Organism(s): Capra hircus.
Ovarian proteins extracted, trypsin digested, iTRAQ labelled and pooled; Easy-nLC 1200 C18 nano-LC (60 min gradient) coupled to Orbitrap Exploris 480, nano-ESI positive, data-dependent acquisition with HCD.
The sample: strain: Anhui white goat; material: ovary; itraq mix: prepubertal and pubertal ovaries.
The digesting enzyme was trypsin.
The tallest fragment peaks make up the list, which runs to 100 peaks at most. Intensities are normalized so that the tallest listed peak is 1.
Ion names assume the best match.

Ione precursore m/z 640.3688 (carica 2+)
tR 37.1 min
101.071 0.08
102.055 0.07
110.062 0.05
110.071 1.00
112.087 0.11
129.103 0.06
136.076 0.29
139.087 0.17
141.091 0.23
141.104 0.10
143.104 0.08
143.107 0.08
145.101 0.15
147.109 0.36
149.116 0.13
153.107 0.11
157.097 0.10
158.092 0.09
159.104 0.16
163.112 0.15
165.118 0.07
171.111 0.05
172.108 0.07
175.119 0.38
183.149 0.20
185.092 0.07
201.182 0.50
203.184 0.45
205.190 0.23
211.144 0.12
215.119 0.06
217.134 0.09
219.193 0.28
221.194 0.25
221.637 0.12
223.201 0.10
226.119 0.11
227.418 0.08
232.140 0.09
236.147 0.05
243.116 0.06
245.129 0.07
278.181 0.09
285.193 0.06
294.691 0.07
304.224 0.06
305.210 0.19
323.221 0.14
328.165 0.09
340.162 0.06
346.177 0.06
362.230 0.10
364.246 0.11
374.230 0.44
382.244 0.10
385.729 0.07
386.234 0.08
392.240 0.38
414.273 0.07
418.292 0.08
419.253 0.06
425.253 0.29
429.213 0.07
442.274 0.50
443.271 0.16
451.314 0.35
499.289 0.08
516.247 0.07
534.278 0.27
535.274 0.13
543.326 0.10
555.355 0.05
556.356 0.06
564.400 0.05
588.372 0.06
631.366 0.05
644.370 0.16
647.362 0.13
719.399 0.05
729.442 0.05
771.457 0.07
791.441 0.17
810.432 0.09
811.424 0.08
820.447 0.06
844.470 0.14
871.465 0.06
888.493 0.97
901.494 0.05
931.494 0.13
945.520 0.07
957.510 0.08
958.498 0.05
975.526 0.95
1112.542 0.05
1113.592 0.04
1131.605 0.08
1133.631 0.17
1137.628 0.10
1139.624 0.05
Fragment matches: 112.087 imm R-NH3, 158.092 y1-NH3, 175.119 y1, 232.140 y2, 305.210 intact tag, 328.165 int PFT-H2O, 346.177 int PFT, 364.246 a1, 392.240 b1, 425.253 y4-NH3, 442.274 y4, 543.326 y5, 631.366 p-H2O(2+), 644.370 y6, 719.399 b4-H2O, 791.441 y7, 820.447 b5-H2O, 871.465 y8-NH3, 888.493 y8
Rank 1: [iTRAQ8plex]-SPFTTPIGR
Probability correct: 99%
PTMs: an iTRAQ 8-plex tag on the N-terminus; Mass error: -0.7 ppm; Backbone bonds with an ion: 7 of 8; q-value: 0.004; Measured neutral mass: 1278.723 Da